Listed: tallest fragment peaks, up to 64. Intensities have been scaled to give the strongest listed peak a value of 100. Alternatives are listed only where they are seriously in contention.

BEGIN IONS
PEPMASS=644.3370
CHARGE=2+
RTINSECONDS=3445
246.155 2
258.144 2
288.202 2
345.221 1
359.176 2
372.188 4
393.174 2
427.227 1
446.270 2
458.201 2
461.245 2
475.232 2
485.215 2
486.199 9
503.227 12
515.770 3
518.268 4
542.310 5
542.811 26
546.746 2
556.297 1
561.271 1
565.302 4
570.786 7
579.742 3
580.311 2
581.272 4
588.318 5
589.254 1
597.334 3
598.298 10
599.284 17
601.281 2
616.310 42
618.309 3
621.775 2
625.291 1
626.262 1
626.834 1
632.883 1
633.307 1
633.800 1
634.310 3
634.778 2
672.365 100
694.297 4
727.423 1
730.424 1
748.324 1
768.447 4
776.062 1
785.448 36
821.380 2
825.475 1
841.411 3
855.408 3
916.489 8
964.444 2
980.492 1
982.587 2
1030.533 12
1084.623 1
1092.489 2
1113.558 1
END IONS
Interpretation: TGVNMLPETVAR [99%]
PTMs: none
Explained intensity: 70%
Cleavages seen: 9 of 11
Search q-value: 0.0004
Order not fixed by the main ion series: T1-G2, P7-E8
Assignments:
y2	246.155
b3	258.144
y3	345.221
int(NML)	359.176
b4	372.188
y4	446.270
a5	475.232
b5-H2O	485.215
b5-NH3	486.199
b5	503.227
y9(2+)	515.770
y10-H2O(2+)	556.297
y10(2+)	565.302
a6	588.318
b6-H2O	598.298
b6-NH3	599.284
b6	616.310
y6	672.365
y7	785.448
y8	916.489
y9	1030.533
b11	1113.558

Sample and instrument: The proteins were cleaved with trypsin. The fragmentation method was CID, and the measurements were made on LTQ Orbitrap Velos.